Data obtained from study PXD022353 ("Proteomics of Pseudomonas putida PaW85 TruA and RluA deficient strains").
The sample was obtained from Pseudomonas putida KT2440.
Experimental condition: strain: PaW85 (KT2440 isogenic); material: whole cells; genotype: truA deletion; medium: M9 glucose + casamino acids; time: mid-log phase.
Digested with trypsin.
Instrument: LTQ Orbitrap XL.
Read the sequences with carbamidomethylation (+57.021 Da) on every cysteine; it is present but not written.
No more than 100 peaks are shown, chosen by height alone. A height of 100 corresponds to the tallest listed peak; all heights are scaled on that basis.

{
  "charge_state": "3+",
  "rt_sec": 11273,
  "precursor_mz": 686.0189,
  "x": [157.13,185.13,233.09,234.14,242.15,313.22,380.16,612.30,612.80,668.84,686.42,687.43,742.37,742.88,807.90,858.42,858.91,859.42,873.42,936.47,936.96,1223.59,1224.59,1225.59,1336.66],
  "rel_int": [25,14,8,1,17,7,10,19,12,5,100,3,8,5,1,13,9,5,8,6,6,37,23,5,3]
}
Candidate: ALGVTMFLPEEDRYSLSK 0.90
PTMs: none; Calculated monoisotopic mass: 2055.0347 Da; Matched intensity: 64%; Bonds covered: 8 of 17; From protein: ATP-dependent zinc metalloprotease FtsH (ftsH, Q88DV1); Stretches of unproven order: A1-L2, P9-L16, S17-K18
Interpreted peaks:
a(2)	157.13
b(2)	185.13
int. TM	233.09
y(2)	234.14
b(3)	242.15
int. TMF	380.16
y(10) 2+	612.30
y(10) 2+ isotope	612.80
y(11) 2+	668.84
y(12) 2+	742.37
y(12) 2+ isotope	742.88
y(13) 2+	807.90
y(14) 2+	858.42
y(14) 2+ isotope	858.91
y(16) 2+	936.47
y(16) 2+ isotope	936.96
y(10)	1223.59
y(10) isotope	1224.59
y(10) 2nd isotope	1225.59